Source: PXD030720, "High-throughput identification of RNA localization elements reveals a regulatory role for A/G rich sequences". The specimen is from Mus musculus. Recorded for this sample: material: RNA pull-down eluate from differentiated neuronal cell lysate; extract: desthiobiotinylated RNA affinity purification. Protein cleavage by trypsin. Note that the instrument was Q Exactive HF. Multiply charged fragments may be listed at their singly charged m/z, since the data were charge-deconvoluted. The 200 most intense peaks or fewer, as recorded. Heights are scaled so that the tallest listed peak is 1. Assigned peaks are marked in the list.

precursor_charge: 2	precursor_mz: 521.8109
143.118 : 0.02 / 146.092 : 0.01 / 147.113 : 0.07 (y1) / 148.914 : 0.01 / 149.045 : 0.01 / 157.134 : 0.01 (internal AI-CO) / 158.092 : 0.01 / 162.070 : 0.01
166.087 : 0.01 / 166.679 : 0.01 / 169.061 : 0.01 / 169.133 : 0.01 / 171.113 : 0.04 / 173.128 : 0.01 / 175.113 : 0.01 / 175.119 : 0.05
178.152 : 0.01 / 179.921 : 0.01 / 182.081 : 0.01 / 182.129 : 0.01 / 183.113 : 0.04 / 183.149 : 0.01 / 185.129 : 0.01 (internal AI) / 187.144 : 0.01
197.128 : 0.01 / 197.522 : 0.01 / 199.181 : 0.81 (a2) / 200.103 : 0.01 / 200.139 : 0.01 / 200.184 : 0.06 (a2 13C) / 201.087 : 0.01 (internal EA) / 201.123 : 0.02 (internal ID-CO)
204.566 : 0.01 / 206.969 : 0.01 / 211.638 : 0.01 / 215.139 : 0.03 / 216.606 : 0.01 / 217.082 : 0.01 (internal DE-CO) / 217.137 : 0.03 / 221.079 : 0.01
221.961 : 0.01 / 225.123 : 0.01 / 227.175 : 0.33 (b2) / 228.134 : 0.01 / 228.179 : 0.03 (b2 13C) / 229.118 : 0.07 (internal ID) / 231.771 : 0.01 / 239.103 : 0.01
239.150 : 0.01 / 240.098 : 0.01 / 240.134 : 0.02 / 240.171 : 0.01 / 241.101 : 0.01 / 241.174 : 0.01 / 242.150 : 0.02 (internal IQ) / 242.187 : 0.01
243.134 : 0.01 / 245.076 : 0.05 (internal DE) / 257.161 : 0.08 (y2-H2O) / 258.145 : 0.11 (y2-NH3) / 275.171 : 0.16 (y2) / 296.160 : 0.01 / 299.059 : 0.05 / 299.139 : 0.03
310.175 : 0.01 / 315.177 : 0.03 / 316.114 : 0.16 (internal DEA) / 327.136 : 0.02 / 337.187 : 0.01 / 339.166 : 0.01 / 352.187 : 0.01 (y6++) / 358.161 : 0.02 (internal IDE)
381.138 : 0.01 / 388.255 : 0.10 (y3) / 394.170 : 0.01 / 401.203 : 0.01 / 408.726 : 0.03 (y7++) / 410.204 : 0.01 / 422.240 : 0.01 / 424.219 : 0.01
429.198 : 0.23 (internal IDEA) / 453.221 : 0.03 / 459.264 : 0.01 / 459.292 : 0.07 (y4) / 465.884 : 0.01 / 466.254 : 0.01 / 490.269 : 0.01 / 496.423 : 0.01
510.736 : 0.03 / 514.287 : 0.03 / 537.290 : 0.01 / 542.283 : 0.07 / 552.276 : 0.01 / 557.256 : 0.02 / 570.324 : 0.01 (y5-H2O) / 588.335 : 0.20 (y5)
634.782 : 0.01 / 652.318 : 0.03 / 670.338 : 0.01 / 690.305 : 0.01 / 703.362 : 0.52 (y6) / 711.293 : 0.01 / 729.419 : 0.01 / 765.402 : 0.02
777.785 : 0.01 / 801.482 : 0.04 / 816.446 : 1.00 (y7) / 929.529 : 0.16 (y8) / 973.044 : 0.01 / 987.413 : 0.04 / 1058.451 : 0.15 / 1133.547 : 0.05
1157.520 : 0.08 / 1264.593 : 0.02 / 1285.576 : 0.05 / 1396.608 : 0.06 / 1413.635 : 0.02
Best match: LLIDEAIQK
Confidence: 99%
Modifications: none; Mass error: +0.2 ppm; Backbone bonds with an ion: 8 of 8; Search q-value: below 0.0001; Protein match: Serine--tRNA ligase, cytoplasmic (Sars1, P26638)